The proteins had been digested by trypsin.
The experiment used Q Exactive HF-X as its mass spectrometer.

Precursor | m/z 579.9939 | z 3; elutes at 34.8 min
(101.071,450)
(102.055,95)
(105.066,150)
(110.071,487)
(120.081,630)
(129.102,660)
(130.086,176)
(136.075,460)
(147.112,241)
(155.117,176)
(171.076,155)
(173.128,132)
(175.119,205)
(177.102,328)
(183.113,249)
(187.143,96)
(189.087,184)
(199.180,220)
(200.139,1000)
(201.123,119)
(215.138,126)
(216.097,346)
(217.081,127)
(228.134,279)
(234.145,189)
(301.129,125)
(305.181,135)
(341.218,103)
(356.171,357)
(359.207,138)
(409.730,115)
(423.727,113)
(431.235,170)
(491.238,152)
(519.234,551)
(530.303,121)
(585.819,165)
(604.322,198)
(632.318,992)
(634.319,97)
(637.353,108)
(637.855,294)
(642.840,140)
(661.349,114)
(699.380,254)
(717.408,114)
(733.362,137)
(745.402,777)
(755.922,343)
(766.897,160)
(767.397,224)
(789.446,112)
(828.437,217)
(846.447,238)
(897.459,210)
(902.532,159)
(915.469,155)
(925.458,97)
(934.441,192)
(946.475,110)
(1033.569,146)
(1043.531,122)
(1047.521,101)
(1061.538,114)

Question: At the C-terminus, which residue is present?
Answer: Lysine, written K.

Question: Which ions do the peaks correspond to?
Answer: y1 at 147.112 | y2 at 234.145 | y3 at 305.181 | y6 at 661.349 | y7 at 789.446 | y8 at 902.532 | y9 at 1033.569 | y10++ at 585.819 | y11++ at 642.840 | y12++ at 699.380 | y13++ at 755.922 | b2 at 228.134 | b3 at 341.218 | b12++ at 717.408 | y1-H2O at 129.102 | y1-NH3 at 130.086 | y4-NH3++ at 201.123 | y11-NH3++ at 634.319 | b9-H2O++ at 530.303 | a2 at 200.139 | imm Q at 101.071 | imm H at 110.071

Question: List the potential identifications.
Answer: NLLLNHMIKDQLASK - high, 99%

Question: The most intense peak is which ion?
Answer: The ion observed at m/z 200.139 is a2. It represents the first 2 residues (NL), charge 1+, minus CO.

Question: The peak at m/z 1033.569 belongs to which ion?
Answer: The signal at m/z 1033.569 corresponds to y9, namely the last 9 residues (MIKDQLASK), charge 1+.

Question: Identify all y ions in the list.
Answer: y1, y2, y3, y6, y7, y8, y9, y10, y11, y12 and y13.